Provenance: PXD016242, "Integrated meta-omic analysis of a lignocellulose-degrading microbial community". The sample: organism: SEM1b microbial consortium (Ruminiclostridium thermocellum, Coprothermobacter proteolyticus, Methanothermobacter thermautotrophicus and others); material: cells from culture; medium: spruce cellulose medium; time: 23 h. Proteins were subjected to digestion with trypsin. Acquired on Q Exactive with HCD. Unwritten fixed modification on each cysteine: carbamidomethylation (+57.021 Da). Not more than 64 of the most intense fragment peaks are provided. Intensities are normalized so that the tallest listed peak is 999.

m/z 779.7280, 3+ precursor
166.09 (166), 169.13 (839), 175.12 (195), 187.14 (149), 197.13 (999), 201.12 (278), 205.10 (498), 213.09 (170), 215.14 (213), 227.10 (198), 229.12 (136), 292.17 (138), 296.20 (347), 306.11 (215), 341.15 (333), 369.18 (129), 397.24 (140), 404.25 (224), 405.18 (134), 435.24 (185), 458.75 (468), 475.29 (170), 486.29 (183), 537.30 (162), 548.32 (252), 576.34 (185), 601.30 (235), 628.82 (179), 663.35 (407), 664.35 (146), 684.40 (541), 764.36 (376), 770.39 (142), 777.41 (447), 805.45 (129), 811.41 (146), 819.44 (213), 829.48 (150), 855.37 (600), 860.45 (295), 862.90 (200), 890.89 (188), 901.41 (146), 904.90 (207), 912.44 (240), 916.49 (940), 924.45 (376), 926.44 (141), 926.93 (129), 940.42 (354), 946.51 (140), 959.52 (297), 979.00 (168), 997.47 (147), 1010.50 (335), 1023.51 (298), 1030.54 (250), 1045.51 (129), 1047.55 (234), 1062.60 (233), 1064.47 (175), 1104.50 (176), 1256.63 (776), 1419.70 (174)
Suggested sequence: FGIPVVTGM(ox)YPENPGVDLCKK
Confidence: 99%
Not ruled out: none found
Mass error: +3.3 ppm
Explained intensity: 38%
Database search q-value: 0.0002
Measured neutral mass: 2336.162 Da
Order taken from the database: F1-G2, P4-V5, T7-M9, P11-E12, G15-V16, C19-K21
Ion assignments: y3 = 435.24, y4 = 548.32, y5 = 663.35, y7 = 819.44, y8 = 916.49, y8^2 = 458.75, y9 = 1030.54, y11 = 1256.63, y11^2 = 628.82, y12 = 1419.70, y15^2 = 862.90, y16^2 = 912.44, y18^2 = 1010.50, b2 = 205.10, int PVV = 296.20, int TGM(ox) = 306.11, int PEN = 341.15, int PGVD = 369.18, int PVVT = 397.24, int VTGM(ox) = 405.18, int PVVTGM(ox) = 601.30
Probable co-eluting peptide: KYGFFEEYKTDDADVAIVVM(ox)NSTAGTVK/4 at m/z 779.38, with b2 = 292.17, y4 = 404.25, y5 = 475.29, y6 = 576.34, y8 = 777.41, b7 = 901.41, y9 = 924.45, y10 = 1023.51, b8 = 1064.47